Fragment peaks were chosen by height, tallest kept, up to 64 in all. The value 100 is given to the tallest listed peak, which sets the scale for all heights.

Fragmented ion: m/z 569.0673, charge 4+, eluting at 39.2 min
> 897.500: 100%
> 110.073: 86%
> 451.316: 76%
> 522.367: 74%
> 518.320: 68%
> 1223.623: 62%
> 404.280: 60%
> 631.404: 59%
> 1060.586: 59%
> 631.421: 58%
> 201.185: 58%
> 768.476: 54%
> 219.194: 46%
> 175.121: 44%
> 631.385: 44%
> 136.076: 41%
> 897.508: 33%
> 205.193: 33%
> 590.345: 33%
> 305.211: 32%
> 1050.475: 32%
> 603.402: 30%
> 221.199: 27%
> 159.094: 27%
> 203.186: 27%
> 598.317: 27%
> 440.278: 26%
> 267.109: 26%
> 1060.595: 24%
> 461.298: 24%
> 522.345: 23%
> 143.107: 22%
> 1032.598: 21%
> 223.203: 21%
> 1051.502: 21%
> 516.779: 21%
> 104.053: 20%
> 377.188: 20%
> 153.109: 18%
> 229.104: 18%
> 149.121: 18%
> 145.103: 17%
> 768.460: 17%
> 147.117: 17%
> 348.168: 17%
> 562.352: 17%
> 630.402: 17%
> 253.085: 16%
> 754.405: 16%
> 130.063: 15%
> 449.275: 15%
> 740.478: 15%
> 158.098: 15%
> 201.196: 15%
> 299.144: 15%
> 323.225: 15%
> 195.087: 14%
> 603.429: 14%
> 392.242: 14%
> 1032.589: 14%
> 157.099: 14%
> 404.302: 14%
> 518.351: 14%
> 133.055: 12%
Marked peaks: 451.32 = y1 +K(itraq8), 522.35 = y2 +A, 404.28 = b1 +(itraq8)-V, 518.32 = b2 +N, 631.40 = b3 +I, 768.46 = b4 +H, 897.51 = b5 +E, 1060.59 = b6 +Y, 1223.62 = b7 +Y, 754.41 = b10(2+) +LGN, 603.40 = a3, 104.05 = imm(M), 110.07 = imm(H), 136.08 = imm(Y), 305.21 = tag ion
Putative peptide: (itraq8)-VNIHEYYLGNMLAK(itraq8)
How sure: 0.99
Mods: an iTRAQ 8-plex tag on the N-terminus and an iTRAQ 8-plex tag on K14 | Elemental formula: C90[13C]14H165N25[15N]2O27S | Calculated monoisotopic mass: 2272.2499 Da | Precursor mass error: -4.3 ppm | Explained intensity: 35% | Backbone bonds with an ion: 10 of 13 | From protein: Endoplasmic reticulum lectin (ERLEC1, A0ABI7VRY2) | Order not shown by the fragments: L8-N10, M11-L12

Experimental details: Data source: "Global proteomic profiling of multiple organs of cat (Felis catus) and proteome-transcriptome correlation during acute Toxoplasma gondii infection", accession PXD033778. The sample was prepared from Felis catus. Digestion was done with trypsin. What were the spectra measured on? TripleTOF 5600.